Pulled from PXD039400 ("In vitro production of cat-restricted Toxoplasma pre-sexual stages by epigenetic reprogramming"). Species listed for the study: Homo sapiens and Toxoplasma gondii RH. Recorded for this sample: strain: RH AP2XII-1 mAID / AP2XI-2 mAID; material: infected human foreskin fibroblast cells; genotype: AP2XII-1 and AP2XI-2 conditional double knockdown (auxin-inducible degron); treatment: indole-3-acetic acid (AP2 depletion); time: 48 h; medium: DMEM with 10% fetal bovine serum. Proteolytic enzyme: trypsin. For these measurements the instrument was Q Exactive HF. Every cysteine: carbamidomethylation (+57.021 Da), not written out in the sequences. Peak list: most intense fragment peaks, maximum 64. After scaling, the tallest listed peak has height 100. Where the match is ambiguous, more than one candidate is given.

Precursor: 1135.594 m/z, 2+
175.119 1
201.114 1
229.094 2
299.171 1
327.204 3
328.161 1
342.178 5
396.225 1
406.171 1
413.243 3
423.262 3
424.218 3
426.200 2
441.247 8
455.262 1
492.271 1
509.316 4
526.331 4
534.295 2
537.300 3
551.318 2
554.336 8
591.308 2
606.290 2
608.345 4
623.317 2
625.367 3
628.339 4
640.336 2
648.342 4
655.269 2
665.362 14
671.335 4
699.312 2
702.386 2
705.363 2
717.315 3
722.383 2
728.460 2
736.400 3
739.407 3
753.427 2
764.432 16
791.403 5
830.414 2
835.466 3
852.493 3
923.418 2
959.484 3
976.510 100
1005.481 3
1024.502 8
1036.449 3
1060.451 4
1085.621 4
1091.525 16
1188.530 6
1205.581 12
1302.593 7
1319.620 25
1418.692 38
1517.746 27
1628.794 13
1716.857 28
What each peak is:
423.262 y3 +YLK
551.318 y4 +Q
665.362 y5 +N
764.432 y6 +V
976.510 y8 +PD
1205.581 y10 +ND
1319.620 y11 +N
1418.692 y12 +V
1716.857 y15 +AQV
327.204 b3 +LVN
441.247 b4 +N
554.336 b5 +I
625.367 b6 +A
753.427 b7 +Q
852.493 b8 +V
534.295 y4-NH3
648.342 y5-NH3
959.484 y8-NH3
1302.593 y11-NH3
1628.794 y14-NH3
424.218 b4-NH3
537.300 b5-NH3
608.345 b6-NH3
736.400 b7-NH3
835.466 b8-NH3
526.331 a5
229.094 int NN
299.171 int NIA
328.161 int VNN
342.178 int NNI
406.171 int NQY
426.200 int PDVN
Top hit: LVNNIAQVVNNDPDVNQYLK (confidence 99%)
Bonds covered: 13 of 19
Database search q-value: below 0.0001
Protein match: Alpha-1,4 glucan phosphorylase (BN1205_094750, A0A125YFU7)
Residues: 674-693
Species: Toxoplasma gondii
Precursor neutral mass: 2269.173 Da